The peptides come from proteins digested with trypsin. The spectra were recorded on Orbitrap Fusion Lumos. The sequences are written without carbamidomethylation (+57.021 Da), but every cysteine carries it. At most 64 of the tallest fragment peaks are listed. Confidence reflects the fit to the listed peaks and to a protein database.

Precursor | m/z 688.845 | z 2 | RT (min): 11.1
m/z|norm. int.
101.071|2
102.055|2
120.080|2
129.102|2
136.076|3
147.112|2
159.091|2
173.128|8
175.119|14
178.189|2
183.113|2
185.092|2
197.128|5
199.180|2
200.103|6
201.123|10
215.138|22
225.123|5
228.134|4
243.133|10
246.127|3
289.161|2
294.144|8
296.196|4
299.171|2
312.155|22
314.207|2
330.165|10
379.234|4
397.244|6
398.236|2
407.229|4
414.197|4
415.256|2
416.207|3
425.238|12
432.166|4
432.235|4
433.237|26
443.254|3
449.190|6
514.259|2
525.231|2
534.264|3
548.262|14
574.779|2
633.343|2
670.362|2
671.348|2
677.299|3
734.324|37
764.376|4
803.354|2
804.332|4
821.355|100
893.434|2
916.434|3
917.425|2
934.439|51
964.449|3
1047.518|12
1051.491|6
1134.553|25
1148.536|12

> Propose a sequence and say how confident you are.
ELSLLSGEVCNR - almost certain

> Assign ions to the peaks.
y1 +R (175.12); y2 +N (289.16); y3 +C (449.19); y4 +V (548.26); y5 +E (677.30); y6 +G (734.32); y7 +S (821.36); y8 +L (934.44); y9 +L (1047.52); y10 +S (1134.55); b2 +EL (243.13); b3 +S (330.17); y3-NH3 (432.17); y7-NH3 (804.33); y8-H2O (916.43); b2-H2O (225.12); b3-H2O (312.16); b4-H2O (425.24); a1 (102.06); a2 (215.14); internal-LS-CO (173.13); internal-LS-H2O (183.11); internal-LS (201.12); internal-LSL-H2O (296.20); internal-LSL (314.21)

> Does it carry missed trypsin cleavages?
Missed sites: 0.